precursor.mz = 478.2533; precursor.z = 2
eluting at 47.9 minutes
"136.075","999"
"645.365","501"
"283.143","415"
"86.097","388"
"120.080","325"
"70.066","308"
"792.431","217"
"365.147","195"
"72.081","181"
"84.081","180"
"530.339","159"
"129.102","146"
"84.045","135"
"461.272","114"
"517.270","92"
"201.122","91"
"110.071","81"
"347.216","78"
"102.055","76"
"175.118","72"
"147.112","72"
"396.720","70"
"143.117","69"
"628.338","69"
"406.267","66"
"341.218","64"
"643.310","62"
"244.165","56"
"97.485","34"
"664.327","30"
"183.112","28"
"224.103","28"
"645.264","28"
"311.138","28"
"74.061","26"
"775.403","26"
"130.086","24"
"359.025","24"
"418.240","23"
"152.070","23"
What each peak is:
84.081	Imm-K-NH3
86.097	Imm-L/I
120.080	Imm-F
129.102	y1-H2O
130.086	y1-NH3
136.075	Imm-Y
147.112	y1
283.143	a2
311.138	b2
396.720	y6(2+)
530.339	y4
628.338	y5-NH3
645.365	y5
775.403	y6-NH3
792.431	y6
Ranked matches:
  YFDNIRK [98%]
Molecular formula: C44H66N12O12
Precursor error: -0.3 ppm
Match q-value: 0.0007
Protein's organism: Saccharomyces cerevisiae
Measured neutral mass: 954.492 Da
Stretches of unproven order: N4-R6

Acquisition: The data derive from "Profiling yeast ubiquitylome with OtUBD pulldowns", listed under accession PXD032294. The biological material was derived from Saccharomyces cerevisiae. Conditions of this sample: material: whole cell lysate, affinity pulldown eluate; medium: YPD; time: mid-exponential phase. Proteolysis was carried out with trypsin. Recorded on Q Exactive.